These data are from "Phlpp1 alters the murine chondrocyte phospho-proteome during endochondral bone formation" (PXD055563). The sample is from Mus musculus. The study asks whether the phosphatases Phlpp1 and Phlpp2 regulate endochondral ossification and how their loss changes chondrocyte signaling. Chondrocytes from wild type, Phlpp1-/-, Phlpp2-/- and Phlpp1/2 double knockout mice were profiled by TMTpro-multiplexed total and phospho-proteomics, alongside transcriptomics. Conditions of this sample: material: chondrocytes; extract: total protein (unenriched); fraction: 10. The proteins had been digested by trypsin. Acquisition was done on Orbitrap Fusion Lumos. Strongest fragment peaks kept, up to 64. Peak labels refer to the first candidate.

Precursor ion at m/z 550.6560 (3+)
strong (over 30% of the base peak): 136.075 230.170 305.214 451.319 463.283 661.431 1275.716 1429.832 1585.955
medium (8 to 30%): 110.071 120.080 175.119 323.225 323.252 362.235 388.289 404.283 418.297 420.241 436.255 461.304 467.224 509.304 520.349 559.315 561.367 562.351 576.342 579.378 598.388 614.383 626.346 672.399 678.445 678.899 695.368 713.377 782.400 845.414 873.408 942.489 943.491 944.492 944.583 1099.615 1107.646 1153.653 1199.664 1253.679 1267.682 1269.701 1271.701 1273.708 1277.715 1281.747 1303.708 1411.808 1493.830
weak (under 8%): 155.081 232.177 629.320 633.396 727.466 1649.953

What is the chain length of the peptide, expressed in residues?
The peptide is 8 residues long.

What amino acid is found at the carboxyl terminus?
Lysine (K)

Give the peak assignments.
  451.319 y1 +K[TMTpro]
  614.383 y2 +Y
  727.466 y3 +I
  576.342 b2 +[TMTpro]-RD
  559.315 b2-NH3
  672.399 b3-NH3
  661.431 a3
  1649.953 p
  136.075 Y immonium
  305.214 whole tag

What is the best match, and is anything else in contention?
{"[TMTpro]-RDIM[Oxidation]SIYK[TMTpro]": 0.95}

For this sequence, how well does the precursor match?
Theoretical m/z 550.6562; mass error -0.4 ppm.

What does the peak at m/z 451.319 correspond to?
That peak, m/z 451.319, is y1: the last residue (K), charge 1+.